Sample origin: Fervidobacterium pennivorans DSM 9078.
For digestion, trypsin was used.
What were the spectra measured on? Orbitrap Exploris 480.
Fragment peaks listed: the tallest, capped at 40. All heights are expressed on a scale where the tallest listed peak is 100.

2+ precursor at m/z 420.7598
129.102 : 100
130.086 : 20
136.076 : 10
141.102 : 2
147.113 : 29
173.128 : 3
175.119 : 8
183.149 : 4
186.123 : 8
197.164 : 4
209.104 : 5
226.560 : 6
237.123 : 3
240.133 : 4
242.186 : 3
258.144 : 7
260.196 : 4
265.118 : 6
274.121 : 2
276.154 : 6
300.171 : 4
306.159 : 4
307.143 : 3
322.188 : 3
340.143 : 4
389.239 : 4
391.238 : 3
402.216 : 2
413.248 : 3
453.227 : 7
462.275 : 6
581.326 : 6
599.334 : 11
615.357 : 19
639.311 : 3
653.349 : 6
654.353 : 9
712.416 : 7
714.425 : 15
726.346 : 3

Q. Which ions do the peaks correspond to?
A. 129.102 = y_1-H2O, 147.113 = y_1, 130.086 = y_1-NH3, 599.334 = y_5, 712.416 = y_6, 453.227 = internal LHAM, 462.275 = y_4, 581.326 = b_5, 260.196 = y_2, 340.143 = internal HAM, 300.171 = y_5++, 391.238 = y_3, 242.186 = b_2, 322.188 = internal LHA

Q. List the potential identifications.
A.
  KLHAMIK (99%)

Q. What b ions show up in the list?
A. b2 and b5.